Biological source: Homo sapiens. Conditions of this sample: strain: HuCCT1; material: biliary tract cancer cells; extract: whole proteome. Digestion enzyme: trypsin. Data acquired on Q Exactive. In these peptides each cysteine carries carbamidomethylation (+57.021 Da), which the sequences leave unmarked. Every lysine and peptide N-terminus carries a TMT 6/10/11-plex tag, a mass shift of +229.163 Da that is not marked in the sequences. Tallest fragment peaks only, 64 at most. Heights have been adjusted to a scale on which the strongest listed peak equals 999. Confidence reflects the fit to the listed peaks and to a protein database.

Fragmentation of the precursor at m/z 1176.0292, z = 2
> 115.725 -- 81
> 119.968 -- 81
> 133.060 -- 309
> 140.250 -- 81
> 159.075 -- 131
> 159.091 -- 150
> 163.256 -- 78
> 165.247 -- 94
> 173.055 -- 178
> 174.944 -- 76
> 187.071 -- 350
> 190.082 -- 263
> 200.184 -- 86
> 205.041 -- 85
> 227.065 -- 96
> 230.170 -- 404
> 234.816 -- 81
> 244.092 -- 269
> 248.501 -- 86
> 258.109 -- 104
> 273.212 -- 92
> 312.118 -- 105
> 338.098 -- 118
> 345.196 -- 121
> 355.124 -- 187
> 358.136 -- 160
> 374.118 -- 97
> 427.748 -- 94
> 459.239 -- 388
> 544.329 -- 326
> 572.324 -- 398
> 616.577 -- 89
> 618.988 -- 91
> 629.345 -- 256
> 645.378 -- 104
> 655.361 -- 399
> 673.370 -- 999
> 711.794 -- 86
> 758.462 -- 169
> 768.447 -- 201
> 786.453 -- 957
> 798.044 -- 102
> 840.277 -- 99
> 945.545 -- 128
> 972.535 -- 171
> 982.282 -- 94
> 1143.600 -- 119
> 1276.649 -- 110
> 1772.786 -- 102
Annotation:
133.060,y1
159.075,internal GE-CO
159.091,immonium W
173.055,y2-NH3
187.071,internal GE
190.082,y2
230.170,tag ion
244.092,internal DQ
258.109,internal EAG
345.196,b1
358.136,y4-H2O
374.118,internal DEE
459.239,b2
544.329,a3
572.324,b3
645.378,a4
655.361,b4-H2O
673.370,b4
758.462,a5
768.447,b5-H2O
786.453,b5
972.535,b6
Best candidate: DNLTLWTSDQQDEEAGEGN
P(correct): 90%
Could also be: nothing close
Modified residues: only the fixed ones
Formula: C94[13C]4H148N25[15N]O41
Calculated mass: 2350.0400 Da
Precursor mass error: +1.6 ppm
Explained intensity: 70%
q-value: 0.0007
Stretches of unproven order: T7-E17